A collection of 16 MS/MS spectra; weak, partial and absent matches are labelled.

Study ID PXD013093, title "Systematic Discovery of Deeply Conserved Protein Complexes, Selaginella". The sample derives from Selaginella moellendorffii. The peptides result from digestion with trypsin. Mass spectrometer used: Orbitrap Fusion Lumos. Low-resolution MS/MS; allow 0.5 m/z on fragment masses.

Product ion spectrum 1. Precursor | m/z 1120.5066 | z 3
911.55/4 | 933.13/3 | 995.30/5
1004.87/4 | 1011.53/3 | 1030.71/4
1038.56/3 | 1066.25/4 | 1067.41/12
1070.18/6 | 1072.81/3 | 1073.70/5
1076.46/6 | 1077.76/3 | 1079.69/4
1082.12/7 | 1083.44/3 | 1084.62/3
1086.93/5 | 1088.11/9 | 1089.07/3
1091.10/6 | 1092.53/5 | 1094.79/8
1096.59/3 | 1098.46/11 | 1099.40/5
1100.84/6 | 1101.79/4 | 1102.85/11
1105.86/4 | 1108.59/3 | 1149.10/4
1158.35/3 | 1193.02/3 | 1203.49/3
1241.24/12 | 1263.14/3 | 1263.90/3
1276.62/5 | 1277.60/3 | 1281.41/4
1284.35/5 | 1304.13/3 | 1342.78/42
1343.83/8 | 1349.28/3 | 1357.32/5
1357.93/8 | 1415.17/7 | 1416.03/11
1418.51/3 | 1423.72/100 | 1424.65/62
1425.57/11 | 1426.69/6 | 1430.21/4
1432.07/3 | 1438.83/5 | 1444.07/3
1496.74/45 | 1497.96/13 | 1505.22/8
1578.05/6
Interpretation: unassigned

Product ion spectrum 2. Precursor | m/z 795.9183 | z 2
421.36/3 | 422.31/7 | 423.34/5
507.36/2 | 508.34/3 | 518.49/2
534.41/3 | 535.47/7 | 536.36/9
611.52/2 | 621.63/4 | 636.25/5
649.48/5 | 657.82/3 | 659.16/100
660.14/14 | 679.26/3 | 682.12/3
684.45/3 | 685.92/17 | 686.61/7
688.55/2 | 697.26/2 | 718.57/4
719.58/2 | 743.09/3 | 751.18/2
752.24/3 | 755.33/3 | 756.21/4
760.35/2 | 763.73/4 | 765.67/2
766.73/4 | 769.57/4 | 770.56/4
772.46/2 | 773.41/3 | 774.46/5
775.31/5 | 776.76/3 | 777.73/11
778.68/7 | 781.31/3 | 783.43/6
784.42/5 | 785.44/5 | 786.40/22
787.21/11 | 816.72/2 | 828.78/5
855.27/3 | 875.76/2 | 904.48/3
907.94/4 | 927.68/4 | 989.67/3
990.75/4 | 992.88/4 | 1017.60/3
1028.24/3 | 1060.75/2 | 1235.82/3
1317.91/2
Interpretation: no reliable match

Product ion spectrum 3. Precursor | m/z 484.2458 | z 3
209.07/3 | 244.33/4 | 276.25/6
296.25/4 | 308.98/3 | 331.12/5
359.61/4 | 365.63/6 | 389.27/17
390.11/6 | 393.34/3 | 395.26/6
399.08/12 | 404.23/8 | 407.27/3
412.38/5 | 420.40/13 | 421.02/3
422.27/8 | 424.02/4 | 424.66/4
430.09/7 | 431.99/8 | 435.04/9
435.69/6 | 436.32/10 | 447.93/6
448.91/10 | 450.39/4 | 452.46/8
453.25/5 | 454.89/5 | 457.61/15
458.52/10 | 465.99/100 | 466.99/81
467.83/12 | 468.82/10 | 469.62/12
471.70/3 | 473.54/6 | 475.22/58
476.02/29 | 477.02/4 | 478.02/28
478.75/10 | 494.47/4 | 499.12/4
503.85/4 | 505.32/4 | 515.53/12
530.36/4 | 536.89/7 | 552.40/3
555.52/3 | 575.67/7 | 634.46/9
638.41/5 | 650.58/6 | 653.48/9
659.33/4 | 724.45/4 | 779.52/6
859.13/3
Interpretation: no reliable match

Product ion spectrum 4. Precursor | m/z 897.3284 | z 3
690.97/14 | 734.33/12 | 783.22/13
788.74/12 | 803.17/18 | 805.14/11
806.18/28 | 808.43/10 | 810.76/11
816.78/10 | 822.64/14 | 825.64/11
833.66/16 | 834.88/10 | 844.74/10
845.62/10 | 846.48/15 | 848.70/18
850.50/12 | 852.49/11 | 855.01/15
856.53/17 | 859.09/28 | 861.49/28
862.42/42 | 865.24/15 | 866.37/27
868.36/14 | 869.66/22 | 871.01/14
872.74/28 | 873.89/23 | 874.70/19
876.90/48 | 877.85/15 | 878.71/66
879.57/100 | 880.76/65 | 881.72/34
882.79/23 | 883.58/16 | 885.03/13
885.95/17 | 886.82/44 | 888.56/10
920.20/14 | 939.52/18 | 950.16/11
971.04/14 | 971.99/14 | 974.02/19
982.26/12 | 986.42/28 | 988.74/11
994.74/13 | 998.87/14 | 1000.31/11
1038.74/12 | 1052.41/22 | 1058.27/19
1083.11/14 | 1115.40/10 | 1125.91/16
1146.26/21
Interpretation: not identified

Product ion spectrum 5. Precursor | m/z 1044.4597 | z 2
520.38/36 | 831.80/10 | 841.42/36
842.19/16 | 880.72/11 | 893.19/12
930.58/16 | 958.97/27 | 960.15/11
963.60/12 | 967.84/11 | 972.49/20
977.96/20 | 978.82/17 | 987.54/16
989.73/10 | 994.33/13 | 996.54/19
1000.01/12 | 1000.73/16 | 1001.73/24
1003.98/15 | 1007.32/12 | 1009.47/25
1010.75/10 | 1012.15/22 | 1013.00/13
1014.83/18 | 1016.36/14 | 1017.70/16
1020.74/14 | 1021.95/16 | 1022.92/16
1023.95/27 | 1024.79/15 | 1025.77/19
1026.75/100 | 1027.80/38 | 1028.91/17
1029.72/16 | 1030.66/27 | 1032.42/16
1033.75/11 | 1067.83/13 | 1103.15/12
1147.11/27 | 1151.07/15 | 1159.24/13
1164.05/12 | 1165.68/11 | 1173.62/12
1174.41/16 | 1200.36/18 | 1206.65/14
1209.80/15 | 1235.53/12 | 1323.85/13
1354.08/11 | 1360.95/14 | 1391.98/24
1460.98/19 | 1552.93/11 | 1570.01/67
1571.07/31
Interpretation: none found

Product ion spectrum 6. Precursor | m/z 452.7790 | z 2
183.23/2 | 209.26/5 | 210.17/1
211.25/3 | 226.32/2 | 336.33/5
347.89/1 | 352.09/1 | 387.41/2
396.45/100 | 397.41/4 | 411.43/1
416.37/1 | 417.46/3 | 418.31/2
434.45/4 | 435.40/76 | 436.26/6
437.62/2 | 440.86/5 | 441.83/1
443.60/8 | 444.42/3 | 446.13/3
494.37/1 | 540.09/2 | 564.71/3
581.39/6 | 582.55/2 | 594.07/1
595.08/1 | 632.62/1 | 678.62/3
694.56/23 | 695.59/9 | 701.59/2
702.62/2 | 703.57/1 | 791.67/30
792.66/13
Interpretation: IPLSSLFK (favoured, 65%) / something unlisted (outside chance, 35%)
Annotated peaks:
211.25	b2
396.45	y7²⁺
443.60	precursor-H2O²⁺
581.39	y5
582.55	y5 M+1
694.56	y6
695.59	y6 M+1
791.67	y7
792.66	y7 M+1

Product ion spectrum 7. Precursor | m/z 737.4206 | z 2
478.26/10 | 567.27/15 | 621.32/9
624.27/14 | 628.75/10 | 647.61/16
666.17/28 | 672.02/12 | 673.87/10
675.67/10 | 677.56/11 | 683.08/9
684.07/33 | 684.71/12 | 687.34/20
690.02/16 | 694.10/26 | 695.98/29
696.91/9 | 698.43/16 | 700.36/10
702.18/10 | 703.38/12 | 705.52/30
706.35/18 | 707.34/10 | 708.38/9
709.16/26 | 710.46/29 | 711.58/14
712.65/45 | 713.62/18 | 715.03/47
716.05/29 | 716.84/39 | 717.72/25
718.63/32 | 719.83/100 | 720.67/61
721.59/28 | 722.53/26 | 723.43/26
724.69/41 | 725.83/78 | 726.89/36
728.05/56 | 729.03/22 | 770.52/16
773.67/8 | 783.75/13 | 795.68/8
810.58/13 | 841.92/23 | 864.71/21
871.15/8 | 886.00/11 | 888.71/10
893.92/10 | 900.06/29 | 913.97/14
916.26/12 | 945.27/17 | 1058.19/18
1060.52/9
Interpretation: none found

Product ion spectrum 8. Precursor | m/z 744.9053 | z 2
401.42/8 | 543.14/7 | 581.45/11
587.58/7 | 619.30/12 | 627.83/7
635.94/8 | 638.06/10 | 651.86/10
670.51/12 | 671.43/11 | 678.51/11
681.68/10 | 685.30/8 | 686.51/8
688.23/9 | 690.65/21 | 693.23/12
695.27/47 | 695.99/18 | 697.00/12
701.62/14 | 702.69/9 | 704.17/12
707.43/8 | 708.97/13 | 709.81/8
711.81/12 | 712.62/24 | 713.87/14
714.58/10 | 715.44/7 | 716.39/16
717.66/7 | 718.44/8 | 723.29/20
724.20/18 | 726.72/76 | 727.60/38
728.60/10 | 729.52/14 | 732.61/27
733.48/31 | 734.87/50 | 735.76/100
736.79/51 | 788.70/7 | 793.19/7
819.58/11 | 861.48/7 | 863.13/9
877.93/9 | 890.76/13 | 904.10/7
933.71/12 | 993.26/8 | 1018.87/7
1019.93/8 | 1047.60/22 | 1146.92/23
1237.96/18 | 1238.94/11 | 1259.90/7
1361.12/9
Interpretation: KTIVNNESSDIIR (probable, 90%)
Modified residues: none
Annotated peaks:
401.42	y3
670.51	b6
690.65	y6
735.76	precursor-H2O²⁺
819.58	y7
933.71	y8
1047.60	y9
1146.92	y10
1259.90	y11

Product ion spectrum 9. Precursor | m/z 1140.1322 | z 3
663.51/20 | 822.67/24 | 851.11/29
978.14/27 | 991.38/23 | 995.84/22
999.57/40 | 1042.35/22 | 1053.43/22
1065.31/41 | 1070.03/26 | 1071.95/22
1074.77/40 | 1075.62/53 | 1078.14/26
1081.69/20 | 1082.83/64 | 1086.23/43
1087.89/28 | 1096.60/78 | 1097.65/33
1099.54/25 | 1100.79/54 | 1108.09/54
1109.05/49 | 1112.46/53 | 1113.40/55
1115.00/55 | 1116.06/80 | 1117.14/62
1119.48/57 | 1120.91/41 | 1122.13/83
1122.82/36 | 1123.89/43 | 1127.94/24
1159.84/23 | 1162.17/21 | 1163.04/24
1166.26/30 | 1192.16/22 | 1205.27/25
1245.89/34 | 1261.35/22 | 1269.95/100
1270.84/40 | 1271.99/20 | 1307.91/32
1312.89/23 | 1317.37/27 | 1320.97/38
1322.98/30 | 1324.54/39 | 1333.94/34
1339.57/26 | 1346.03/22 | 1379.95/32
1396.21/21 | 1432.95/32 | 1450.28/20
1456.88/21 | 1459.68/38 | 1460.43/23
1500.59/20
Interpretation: unassigned

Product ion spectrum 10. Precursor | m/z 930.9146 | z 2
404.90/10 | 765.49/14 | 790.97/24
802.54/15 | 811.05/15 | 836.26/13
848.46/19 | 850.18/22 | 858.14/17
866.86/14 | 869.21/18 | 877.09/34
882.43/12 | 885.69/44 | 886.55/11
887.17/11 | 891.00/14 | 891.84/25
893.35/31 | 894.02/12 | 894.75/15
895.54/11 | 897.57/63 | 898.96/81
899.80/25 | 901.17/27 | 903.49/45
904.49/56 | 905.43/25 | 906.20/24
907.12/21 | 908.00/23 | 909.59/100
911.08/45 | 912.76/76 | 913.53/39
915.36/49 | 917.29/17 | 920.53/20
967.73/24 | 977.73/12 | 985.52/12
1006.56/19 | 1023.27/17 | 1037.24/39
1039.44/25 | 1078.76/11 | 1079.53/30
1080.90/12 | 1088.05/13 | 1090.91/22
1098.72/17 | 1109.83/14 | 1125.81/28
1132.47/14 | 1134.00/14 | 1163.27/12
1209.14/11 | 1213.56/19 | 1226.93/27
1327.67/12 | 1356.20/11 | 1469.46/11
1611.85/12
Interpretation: unassigned

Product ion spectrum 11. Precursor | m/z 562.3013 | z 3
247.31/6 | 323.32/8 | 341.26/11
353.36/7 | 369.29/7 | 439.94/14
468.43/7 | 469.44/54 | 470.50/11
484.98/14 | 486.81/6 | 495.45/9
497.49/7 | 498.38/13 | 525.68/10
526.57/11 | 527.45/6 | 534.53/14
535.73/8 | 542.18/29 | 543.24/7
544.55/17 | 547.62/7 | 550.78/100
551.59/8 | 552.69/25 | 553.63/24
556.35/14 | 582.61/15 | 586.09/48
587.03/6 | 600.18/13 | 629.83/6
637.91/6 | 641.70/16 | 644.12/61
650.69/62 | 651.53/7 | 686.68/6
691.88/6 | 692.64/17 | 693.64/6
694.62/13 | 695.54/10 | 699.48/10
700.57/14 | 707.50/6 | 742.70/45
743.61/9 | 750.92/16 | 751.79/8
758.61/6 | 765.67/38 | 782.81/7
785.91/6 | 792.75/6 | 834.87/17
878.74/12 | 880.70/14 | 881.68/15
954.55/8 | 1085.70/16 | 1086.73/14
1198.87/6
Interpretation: QGSIESDWSLLPPKK (secure, 99%)
Modified residues: none
Annotated peaks:
369.29	b4-NH3
469.44	y4
470.50	y4 M+1
484.98	y8²⁺
486.81	b9-H2O²⁺
542.18	y9²⁺
552.69	b10²⁺
556.35	precursor-H2O³⁺
582.61	y5
586.09	y10²⁺
650.69	y11²⁺

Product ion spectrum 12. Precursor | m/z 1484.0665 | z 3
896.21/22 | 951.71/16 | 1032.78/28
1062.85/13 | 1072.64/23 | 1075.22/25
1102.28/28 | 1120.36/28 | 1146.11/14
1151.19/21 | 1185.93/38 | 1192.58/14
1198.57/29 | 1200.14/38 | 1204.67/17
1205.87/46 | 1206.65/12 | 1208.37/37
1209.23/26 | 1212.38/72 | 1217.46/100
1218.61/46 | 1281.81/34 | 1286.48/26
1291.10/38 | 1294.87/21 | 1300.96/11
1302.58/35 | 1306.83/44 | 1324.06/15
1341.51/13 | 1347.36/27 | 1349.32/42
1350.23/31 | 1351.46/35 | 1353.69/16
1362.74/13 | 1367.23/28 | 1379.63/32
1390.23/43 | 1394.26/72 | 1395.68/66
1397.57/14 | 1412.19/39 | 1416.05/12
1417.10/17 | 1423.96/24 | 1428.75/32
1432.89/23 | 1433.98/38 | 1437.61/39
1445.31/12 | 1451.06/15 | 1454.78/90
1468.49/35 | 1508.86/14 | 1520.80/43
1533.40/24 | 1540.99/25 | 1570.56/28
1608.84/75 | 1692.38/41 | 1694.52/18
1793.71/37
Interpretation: unknown

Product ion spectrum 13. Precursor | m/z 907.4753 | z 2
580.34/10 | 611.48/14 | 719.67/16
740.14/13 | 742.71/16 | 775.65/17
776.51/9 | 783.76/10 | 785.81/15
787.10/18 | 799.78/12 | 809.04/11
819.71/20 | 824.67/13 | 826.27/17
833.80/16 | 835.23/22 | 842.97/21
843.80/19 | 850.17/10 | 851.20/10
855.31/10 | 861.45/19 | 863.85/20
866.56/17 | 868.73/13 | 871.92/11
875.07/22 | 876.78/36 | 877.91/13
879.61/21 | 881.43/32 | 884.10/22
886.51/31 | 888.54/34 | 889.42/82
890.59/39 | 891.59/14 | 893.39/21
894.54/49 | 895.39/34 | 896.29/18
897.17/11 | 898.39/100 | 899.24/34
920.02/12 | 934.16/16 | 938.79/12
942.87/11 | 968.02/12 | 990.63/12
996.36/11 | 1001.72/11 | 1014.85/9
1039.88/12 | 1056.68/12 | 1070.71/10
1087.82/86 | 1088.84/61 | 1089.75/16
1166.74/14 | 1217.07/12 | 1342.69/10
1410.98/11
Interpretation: no reliable match

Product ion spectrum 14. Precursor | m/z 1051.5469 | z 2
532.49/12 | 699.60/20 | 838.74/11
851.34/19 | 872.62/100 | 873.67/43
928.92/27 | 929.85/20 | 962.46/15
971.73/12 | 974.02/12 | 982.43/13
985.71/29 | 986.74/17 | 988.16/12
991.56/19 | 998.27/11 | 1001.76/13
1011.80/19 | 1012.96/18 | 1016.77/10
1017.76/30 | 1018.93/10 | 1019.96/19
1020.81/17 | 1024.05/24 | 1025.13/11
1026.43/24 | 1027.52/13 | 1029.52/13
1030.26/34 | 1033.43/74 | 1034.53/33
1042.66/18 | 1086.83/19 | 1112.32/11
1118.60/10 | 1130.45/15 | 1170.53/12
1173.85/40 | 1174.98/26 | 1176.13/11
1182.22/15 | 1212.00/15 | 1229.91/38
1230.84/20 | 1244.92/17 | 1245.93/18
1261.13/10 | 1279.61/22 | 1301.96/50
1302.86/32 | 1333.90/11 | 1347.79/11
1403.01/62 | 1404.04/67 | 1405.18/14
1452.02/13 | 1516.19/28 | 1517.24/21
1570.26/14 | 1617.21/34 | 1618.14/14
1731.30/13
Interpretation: unassigned

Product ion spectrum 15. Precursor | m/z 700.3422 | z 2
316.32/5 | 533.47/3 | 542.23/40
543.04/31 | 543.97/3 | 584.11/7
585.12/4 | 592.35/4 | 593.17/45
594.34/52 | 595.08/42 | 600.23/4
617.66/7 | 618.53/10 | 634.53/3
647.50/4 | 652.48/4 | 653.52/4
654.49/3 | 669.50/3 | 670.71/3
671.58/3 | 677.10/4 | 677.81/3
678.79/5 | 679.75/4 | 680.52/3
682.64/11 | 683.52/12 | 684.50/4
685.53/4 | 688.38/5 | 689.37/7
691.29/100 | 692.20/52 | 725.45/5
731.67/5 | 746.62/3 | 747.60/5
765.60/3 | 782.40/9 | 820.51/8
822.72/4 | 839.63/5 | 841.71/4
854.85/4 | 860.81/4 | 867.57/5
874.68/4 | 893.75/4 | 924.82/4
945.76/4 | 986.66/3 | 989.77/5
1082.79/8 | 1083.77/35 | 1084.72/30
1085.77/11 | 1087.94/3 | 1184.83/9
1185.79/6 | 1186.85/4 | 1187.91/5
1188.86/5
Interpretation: no reliable match

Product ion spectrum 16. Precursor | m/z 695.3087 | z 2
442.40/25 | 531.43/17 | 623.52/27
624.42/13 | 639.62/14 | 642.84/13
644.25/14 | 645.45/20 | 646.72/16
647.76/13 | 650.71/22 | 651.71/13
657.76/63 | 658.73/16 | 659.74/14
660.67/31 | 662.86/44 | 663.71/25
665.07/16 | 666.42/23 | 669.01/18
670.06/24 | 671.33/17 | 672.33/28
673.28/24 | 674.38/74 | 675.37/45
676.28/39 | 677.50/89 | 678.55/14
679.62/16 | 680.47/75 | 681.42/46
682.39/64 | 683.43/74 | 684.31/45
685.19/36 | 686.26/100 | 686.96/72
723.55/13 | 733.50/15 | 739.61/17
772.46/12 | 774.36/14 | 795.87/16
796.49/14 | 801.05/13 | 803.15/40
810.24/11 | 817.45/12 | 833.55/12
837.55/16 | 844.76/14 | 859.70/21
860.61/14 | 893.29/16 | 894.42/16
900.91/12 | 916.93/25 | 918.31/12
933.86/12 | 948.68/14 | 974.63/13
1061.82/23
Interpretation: no peptide assigned